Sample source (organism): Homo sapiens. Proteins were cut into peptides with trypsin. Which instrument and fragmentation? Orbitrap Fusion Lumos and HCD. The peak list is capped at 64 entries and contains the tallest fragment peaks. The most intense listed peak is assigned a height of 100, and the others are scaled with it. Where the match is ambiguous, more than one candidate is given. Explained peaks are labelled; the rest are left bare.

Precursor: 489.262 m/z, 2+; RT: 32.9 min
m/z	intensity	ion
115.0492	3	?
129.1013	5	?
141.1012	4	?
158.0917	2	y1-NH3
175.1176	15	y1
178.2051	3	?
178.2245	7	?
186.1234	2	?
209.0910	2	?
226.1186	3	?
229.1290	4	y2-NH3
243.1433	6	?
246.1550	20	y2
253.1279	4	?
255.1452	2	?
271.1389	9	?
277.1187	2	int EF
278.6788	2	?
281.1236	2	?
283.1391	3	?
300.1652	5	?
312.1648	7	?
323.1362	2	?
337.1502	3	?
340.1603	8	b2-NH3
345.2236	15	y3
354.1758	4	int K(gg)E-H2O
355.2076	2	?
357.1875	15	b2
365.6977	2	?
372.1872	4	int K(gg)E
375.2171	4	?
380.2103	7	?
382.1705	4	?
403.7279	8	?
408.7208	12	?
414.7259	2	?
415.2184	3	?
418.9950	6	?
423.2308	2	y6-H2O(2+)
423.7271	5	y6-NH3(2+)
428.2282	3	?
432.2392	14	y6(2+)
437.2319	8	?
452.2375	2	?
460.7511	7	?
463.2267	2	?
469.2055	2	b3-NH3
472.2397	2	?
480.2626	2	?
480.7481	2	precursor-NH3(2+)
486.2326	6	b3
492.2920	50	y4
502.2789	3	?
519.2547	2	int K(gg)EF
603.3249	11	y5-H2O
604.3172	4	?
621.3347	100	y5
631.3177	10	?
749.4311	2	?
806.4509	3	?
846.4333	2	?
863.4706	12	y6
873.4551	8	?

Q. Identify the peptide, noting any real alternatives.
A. NK(gg)EFVAR
Estimated confidence: very strong, 99%

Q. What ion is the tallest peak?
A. m/z 621.3347 is identified as y5, representing the last 5 residues (EFVAR), charge 1+.